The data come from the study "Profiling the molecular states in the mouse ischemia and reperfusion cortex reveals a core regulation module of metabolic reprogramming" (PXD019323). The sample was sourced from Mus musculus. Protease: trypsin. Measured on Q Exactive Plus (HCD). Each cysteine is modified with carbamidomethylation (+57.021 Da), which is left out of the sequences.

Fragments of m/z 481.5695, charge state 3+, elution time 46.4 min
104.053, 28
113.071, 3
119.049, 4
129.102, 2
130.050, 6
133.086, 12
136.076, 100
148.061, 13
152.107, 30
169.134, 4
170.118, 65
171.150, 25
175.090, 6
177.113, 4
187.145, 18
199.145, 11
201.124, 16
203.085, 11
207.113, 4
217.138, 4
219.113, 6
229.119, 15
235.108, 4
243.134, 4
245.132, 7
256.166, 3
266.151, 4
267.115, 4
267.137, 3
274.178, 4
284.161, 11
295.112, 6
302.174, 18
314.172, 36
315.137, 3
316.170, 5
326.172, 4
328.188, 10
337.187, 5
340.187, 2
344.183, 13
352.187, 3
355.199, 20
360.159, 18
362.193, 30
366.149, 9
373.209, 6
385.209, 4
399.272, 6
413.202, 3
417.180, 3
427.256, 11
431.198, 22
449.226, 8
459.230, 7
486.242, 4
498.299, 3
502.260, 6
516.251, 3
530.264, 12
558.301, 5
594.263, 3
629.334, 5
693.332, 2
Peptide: VVDLMAYMASK[hydroxyisobutyryl]E, probability 90%
Modified residues: hydroxyisobutyrylation on K11 | Elemental formula: C63H103N13O21S2 | Calculated monoisotopic mass: 1441.6833 Da | Precursor mass error: +2.3 ppm | Share of listed intensity explained: 68% | Backbone bonds with an ion: 8 of 11 | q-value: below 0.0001 | Neutral mass: 1441.687 Da
Peak labels:
104.053, 28 <imm M>
113.071, 3 <?>
119.049, 4 <?>
129.102, 2 <?>
130.050, 6 <y1-H2O+>
133.086, 12 <?>
136.076, 100 <imm Y>
148.061, 13 <y1+>
152.107, 30 <?>
169.134, 4 <?>
170.118, 65 <?>
171.150, 25 <a2+>
175.090, 6 <int. MA-CO>
177.113, 4 <?>
187.145, 18 <?>
199.145, 11 <b2+>
201.124, 16 <int. DL-CO>
203.085, 11 <int. MA>
207.113, 4 <int. AY-CO>
217.138, 4 <int. LM-CO>
219.113, 6 <?>
229.119, 15 <int. DL>
235.108, 4 <int. AY>
243.134, 4 <?>
245.132, 7 <int. LM>
256.166, 3 <?>
266.151, 4 <?>
267.115, 4 <int. YM-CO>
267.137, 3 <?>
274.178, 4 <int. SK[hydroxyisobutyryl]-CO>
284.161, 11 <int. SK[hydroxyisobutyryl]-H2O>
295.112, 6 <int. YM>
302.174, 18 <int. SK[hydroxyisobutyryl]>
314.172, 36 <b3+>
315.137, 3 <?>
316.170, 5 <int. LMA>
326.172, 4 <?>
328.188, 10 <int. VDL>
337.187, 5 <?>
340.187, 2 <?>
344.183, 13 <y2-H2O+>
352.187, 3 <?>
355.199, 20 <int. ASK[hydroxyisobutyryl]-H2O>
360.159, 18 <int. DLM>
362.193, 30 <y2+>
366.149, 9 <int. MAY>
373.209, 6 <int. ASK[hydroxyisobutyryl]>
385.209, 4 <?>
399.272, 6 <?>
413.202, 3 <?>
417.180, 3 <?>
427.256, 11 <b4+>
431.198, 22 <int. DLMA>
449.226, 8 <y3+>
459.230, 7 <int. VDLM>
486.242, 4 <?>
498.299, 3 <?>
502.260, 6 <?>
516.251, 3 <?>
530.264, 12 <?>
558.301, 5 <b5+>
594.263, 3 <?>
629.334, 5 <b6+>
693.332, 2 <?>